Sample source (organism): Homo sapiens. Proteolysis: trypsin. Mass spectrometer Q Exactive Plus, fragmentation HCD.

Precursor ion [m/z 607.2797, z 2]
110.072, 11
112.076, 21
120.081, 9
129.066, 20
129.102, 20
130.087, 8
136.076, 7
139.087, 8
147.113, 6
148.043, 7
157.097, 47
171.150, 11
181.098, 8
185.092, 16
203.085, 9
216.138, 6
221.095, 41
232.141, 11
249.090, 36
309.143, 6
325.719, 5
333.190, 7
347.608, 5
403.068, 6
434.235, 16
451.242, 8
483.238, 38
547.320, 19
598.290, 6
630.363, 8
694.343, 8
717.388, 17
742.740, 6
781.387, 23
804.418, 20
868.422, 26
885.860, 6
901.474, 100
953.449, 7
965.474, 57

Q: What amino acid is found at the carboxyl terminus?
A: The residue is arginine (R).

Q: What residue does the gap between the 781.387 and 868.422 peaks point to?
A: They sit 87.035 apart, and that matches serine (S) (residue mass 87.032).

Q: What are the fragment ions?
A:
- y2, 232.141
- y3, 333.190
- y4, 434.235
- y5, 547.320
- y7, 781.387
- y8, 868.422
- y9, 965.474
- y9²⁺, 483.238
- b2, 249.090
- y7-CH4SO, 717.388
- y8-CH4SO, 804.418
- y9-CH4SO, 901.474
- y9-CH4SO²⁺, 451.242
- b2-CH4SO, 185.092
- a2, 221.095

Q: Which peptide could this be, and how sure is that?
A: M[Oxidation]TPSSM[Oxidation]LTTGR [very high, 99%]